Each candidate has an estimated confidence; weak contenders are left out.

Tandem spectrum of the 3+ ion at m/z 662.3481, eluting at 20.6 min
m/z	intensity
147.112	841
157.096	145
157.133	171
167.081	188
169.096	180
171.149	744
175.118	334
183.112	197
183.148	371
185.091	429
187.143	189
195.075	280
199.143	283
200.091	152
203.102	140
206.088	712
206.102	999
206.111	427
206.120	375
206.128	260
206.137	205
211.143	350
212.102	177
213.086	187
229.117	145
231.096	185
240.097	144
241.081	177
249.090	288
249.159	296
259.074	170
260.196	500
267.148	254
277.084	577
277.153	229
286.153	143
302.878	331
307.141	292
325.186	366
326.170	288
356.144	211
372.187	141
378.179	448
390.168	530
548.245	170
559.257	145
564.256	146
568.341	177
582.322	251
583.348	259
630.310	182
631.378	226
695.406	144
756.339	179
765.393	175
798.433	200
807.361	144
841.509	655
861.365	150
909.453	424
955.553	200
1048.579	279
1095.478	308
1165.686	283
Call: M[+15.9949]EIATEEPLNPIKQDIK
Match confidence: high
Alternatives: n/a
Elemental formula: C86H145N21O30S; Precursor error: +1.9 ppm; Cleavages seen: 8 of 16; Protein match: Inorganic pyrophosphatase 2, mitochondrial (Ppa2, Q91VM9); Location: 101-117
Fragment matches:
147.112	841	y1
157.096	145	unassigned
157.133	171	unassigned
167.081	188	unassigned
169.096	180	unassigned
171.149	744	unassigned
175.118	334	unassigned
183.112	197	unassigned
183.148	371	unassigned
185.091	429	unassigned
187.143	189	unassigned
195.075	280	unassigned
199.143	283	unassigned
200.091	152	unassigned
203.102	140	unassigned
206.088	712	unassigned
206.102	999	unassigned
206.111	427	unassigned
206.120	375	unassigned
206.128	260	unassigned
206.137	205	unassigned
211.143	350	unassigned
212.102	177	unassigned
213.086	187	b2-CH4SO
229.117	145	unassigned
231.096	185	unassigned
240.097	144	unassigned
241.081	177	unassigned
249.090	288	a2
249.159	296	unassigned
259.074	170	b2-H2O
260.196	500	y2
267.148	254	unassigned
277.084	577	b2
277.153	229	unassigned
286.153	143	unassigned
302.878	331	unassigned
307.141	292	unassigned
325.186	366	internal PLN
326.170	288	b3-CH4SO
356.144	211	internal EEP
372.187	141	internal KQD
378.179	448	unassigned
390.168	530	b3
548.245	170	unassigned
559.257	145	unassigned
564.256	146	unassigned
568.341	177	unassigned
582.322	251	internal PIKQD
583.348	259	y10 2+
630.310	182	unassigned
631.378	226	y5
695.406	144	internal PIKQDI
756.339	179	b7-CH4SO
765.393	175	unassigned
798.433	200	y14 2+
807.361	144	unassigned
841.509	655	y7
861.365	150	unassigned
909.453	424	unassigned
955.553	200	y8
1048.579	279	unassigned
1095.478	308	unassigned
1165.686	283	y10

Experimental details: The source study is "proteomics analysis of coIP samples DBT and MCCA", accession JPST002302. The sample material stems from Mus musculus. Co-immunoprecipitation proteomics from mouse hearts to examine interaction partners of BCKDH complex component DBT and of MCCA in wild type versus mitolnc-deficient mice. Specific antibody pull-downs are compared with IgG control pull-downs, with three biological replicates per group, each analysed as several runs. The sample: genotype: wild type; treatment: anti-MCCA antibody pull-down. Peptides were produced with trypsin as the protease. The peptide ions were fragmented by HCD; the mass spectrometer was Q Exactive.